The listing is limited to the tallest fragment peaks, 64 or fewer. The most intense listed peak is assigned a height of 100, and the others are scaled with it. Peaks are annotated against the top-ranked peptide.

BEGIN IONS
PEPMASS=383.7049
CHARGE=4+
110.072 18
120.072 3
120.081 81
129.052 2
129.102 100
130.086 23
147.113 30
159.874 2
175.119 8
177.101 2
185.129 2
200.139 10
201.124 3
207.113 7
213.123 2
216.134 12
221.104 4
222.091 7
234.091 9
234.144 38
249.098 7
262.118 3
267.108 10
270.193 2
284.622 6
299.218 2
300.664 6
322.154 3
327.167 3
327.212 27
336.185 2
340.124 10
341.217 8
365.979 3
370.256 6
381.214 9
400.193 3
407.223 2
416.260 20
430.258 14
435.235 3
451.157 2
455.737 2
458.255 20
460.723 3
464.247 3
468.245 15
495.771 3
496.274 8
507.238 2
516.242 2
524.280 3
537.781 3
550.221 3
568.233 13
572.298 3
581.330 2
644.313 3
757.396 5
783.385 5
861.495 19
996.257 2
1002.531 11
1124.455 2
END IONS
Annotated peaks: 129.102 is y1-H2O, 120.081 is imm. F, 147.113 is y1, 327.212 is b3, 130.086 is y1-NH3, 458.255 is b4, 110.072 is imm. H, 430.258 is a4, 572.298 is y4, 464.247 is y7++, 537.781 is y8++, 435.235 is y3, 407.223 is y6++, 270.193 is b2, 299.218 is a3, 455.737 is y7-NH3++
Peptide: RLGMFNIQHC(cam)KK
Confidence: 0.99
Lower-ranked matches: none found
Mods: carbamidomethylation on C10 | Elemental formula: C66H110N22O16S2 | Mass error: -0.4 ppm | Matched intensity: 51% | Cleavages seen: 8 of 11 | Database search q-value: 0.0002 | Organism: Homo sapiens | Measured neutral mass: 1530.790 Da | Residues the ladder does not order: R1-L2, I7-Q8, C10-K11

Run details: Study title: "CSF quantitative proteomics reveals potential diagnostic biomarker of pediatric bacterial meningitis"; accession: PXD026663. The sample was taken from Homo sapiens. Sample conditions: material: cerebrospinal fluid. The proteins had been digested by trypsin. Tandem mass spectra were obtained on Q Exactive. Fragment peaks have been charge-reduced to 1+ wherever their charge could be determined.